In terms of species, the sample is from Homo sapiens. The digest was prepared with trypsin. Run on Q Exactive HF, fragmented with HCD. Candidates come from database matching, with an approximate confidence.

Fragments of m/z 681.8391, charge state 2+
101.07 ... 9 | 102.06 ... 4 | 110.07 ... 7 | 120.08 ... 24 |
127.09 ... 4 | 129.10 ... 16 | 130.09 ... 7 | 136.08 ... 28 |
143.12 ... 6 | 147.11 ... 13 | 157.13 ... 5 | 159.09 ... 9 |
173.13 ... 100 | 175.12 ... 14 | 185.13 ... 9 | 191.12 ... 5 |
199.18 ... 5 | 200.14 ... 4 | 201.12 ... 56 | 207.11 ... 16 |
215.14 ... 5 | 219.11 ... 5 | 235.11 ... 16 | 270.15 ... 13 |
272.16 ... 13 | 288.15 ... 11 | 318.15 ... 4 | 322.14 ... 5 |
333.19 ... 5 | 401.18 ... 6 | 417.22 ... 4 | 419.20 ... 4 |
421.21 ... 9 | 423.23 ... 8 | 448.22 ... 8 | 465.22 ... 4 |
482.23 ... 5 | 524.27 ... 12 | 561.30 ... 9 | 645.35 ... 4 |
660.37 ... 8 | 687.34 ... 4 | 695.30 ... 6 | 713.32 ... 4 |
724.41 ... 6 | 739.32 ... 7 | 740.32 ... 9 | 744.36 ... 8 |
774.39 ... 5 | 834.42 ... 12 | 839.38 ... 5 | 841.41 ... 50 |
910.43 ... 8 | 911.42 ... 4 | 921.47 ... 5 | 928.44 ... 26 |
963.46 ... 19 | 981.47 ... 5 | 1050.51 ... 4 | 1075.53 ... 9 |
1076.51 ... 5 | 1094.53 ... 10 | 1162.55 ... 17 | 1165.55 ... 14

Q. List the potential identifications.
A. {"SLSFSPGYTFEK": "very strong"}

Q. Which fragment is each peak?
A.
173.13: a2
201.12: b2
841.41: y7
136.08: imm. Y
928.44: y8
120.08: imm. F
1162.55: y10
207.11: internal SF-CO
129.10: y1-H2O
235.11: internal SF
270.15: b3-H2O
147.11: y1
524.27: y4
288.15: b3
421.21: y7^2+
423.23: y3
744.36: y6
910.43: y8-H2O
130.09: y1-NH3
695.30: internal PGYTFE
322.14: internal SFS
839.38: b8
687.34: y5
102.06: imm. E
911.42: y8-NH3
417.22: b4-H2O
419.20: internal SFSP
318.15: internal PGY

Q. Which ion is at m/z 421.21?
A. Ion y7^2+ is the peak at m/z 421.21: the last 7 residues (PGYTFEK), charge 2+.